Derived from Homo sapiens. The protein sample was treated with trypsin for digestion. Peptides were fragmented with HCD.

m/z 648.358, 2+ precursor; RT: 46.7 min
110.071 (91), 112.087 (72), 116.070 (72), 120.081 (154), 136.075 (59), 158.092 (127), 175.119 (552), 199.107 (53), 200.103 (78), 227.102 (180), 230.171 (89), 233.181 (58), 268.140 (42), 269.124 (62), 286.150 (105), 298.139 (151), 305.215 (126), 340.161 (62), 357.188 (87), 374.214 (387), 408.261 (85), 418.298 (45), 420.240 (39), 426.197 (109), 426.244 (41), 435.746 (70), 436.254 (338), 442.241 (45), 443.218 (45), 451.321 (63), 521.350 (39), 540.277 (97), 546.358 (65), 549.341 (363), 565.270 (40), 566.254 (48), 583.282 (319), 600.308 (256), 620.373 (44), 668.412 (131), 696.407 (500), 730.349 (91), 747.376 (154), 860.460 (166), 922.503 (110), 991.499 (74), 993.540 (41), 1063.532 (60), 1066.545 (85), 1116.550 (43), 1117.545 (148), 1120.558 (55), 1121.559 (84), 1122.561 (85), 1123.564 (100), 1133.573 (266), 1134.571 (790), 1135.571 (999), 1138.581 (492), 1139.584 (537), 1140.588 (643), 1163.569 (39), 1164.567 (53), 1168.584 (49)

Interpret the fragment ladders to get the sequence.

From precursor m/z 648.358 and charge 2+, the neutral mass comes to 1294.701 Da.

The y ladder begins at 19.018 (water plus a proton) and is read from the C-terminus:
y1 175.119: +156.101 = R
y3 374.214: +199.095 = a gap that may be A + Q (this step gives no order)
y5 600.308: +226.094 = a gap that may be E + P (this step gives no order)
y6 747.376: +147.068 = F
y7 860.460: +113.084 = L/I
What remains between the final y ion and the whole peptide (MH+)? 435.25 = M with the terminal +304.21

From the N-terminus, the b series, with one proton (1.007) as its origin:
b1 436.254: +435.247 = M with the terminal +304.21
b2 549.341: +113.087 = L/I
b3 696.407: +147.066 = F
b5 922.503: +226.096 = a gap that may be E + P (this step gives no order)
b6 993.540: +71.037 = A
From the end of the b ladder to the whole peptide (MH+, less water): 284.16 = a gap that may be Q + R (this step gives no order)

Across the two ladders, b 993.540 to the complement of y 175.119: 128.06 = Q

Together the steps give (+304.21)-MLF[gap 226.096]AQR, with each open stretch written as its mass. I and L are not distinguished.

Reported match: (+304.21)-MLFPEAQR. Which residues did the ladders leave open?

The gap of 226.096 is PE, calculated 226.095.
The peptide's calculated mass is 1294.703 Da.

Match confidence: almost certain
Matched peaks:
mz,ion
112.087,imm(R-NH3)
120.081,imm(F)
158.092,y1-NH3
175.119,y1
286.150,y2-NH3
298.139,internal-PEA
305.215,cleaved tag
357.188,y3-NH3
374.214,y3
408.261,a1
426.197,internal-PEAQ
436.254,b1
549.341,b2
583.282,y5-NH3
600.308,y5
668.412,a3
696.407,b3
730.349,y6-NH3
747.376,y6
860.460,y7
922.503,b5
993.540,b6